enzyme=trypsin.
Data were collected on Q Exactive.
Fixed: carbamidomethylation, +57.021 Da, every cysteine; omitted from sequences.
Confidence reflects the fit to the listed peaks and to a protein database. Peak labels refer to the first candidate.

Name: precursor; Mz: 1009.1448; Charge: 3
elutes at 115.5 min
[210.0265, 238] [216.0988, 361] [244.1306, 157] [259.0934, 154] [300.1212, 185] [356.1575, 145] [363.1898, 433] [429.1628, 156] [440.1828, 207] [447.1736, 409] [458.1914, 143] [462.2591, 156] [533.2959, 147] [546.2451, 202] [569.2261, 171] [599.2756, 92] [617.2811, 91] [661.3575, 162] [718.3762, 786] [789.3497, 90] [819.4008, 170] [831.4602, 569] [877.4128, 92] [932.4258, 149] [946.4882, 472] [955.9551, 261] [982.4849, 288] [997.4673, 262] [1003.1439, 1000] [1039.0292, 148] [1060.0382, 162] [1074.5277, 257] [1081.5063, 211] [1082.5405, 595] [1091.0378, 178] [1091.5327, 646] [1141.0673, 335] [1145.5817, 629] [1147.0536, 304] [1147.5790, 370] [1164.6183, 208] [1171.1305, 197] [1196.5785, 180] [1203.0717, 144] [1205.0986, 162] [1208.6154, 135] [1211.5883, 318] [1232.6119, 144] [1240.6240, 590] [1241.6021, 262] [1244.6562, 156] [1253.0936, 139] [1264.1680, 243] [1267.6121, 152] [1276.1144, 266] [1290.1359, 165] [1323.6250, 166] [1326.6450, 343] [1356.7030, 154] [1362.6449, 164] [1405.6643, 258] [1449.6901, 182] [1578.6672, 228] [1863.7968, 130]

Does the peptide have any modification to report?
No, nothing to report.

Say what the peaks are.
| m/z | ion |
|---|---|
| 363.1898 | y3 +SEK |
| 462.2591 | y4 +V |
| 533.2959 | y5 +A |
| 661.3575 | y7 +GA |
| 718.3762 | y8 +G |
| 831.4602 | y9 +I |
| 946.4882 | y10 +D |
| 1145.5817 | y12 +AQ |
| 1244.6562 | y13 +V |
| 982.4849 | y18 2+ |
| 1039.0292 | y19 2+ +I |
| 1082.5405 | y20 2+ +S |
| 1147.0536 | y21 2+ +E |
| 1211.5883 | y22 2+ +E |
| 1276.1144 | y23 2+ +E |
| 1326.6450 | y24 2+ +T |
| 1405.6643 | y26 2+ +SA |
| 216.0988 | b2 +QS |
| 1203.0717 | y22-NH3 2+ |
| 356.1575 | b4-H2O |
| 458.1914 | b5-NH3 |
| 1578.6672 | b14-NH3 |
| 789.3497 | b14-H2O 2+ |
| 1863.7968 | b16-NH3 |
| 1003.1439 | parent-H2O 3+ |
| 259.0934 | internal EE |

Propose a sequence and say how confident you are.
QSSATEEESIFDRDWVAQDIGGAAVSEK [fairly confident]

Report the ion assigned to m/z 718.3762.
m/z 718.3762 represents y8, namely the last 8 residues (GGAAVSEK), charge 1+.

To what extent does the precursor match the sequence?
The expected m/z is 1009.1389, making the error +5.9 ppm.

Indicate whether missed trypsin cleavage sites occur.
No cut occurred after R13, so the count is 1.

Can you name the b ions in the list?
b2.